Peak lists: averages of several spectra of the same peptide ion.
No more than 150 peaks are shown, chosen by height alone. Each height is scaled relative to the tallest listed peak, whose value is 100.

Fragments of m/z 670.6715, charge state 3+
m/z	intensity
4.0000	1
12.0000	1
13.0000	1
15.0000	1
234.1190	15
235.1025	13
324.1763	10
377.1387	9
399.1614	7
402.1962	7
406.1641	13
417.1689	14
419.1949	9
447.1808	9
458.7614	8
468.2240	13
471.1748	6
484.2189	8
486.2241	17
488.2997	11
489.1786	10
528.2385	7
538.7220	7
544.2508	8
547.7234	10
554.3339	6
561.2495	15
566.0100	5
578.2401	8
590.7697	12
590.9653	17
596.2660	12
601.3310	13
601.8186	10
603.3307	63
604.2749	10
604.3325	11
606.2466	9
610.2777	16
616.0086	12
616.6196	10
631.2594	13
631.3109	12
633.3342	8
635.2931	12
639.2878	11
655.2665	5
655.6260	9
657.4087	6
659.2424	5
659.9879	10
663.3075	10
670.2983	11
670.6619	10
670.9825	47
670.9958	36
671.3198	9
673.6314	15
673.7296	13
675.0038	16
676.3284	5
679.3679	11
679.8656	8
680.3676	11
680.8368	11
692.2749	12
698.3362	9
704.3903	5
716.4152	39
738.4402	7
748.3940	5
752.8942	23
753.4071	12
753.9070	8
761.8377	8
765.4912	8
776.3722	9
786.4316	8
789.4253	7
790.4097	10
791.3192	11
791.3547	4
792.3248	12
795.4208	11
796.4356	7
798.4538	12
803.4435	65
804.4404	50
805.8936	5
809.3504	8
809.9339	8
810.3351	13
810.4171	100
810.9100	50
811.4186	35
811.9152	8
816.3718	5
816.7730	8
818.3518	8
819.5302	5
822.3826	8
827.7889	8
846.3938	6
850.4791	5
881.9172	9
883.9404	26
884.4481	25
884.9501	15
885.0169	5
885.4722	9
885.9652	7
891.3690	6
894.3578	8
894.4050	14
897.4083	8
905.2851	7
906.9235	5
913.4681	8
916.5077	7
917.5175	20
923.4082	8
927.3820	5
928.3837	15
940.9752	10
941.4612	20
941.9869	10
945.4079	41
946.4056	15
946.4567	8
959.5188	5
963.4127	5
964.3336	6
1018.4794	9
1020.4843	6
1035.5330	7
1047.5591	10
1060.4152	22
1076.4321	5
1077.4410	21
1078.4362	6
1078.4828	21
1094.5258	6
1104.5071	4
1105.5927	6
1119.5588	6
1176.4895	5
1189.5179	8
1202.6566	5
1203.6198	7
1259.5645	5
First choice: ENFDFRPGMISIN[Deamidated]LDLK (secure, 99%)
Mods: deamidation on N13
Theoretical neutral mass: 2008.9928 Da
Backbone bonds with an ion: 13 of 16
Order not shown by the fragments: P7-G8, D15-K17
Labelled peaks:
- y4, 488.2997
- y5, 603.3307
- y6, 716.4152
- y7, 803.4435
- y8, 916.5077
- y8^2+, 458.7614
- y9, 1047.5591
- y11^2+, 601.3310
- y12^2+, 679.3679
- y13^2+, 752.8942
- y14^2+, 810.4171
- y15^2+, 883.9404
- y16^2+, 940.9752
- b6, 809.3504
- b8, 963.4127
- b9^2+, 547.7234
- b10^2+, 604.2749
- b13^2+, 761.8377
- b14^2+, 818.3518
- y7-17, 786.4316
- b6-18, 791.3192
- b6-17, 792.3248
- b8-18, 945.4079
- b9-18, 1076.4321
- b9-17, 1077.4410
- b9-18^2+, 538.7220
- b10-18, 1189.5179
- b11-17^2+, 639.2878
- b16-18^2+, 923.4082
- prec^3+, 670.6619
- int NFD, 377.1387
- int DFR, 419.1949
- int PGMIS, 486.2241
- y5 M+1, 604.3325
- y12^2+ M+1, 679.8656
- y12^2+ M+2, 680.3676
- y13^2+ M+1, 753.4071
- y13^2+ M+2, 753.9070
- y7 M+1, 804.4404
- y14^2+ M+1, 810.9100
- y14^2+ M+2, 811.4186
- y14^2+ M+3, 811.9152
- y15^2+ M+1, 884.4481
- y15^2+ M+2, 884.9501
- y16^2+ M+1, 941.4612
- b8-18 M+1, 946.4056
- b9-17 M+1, 1078.4362

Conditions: Origin (species): Zea mays. Fragmentation was done with CID.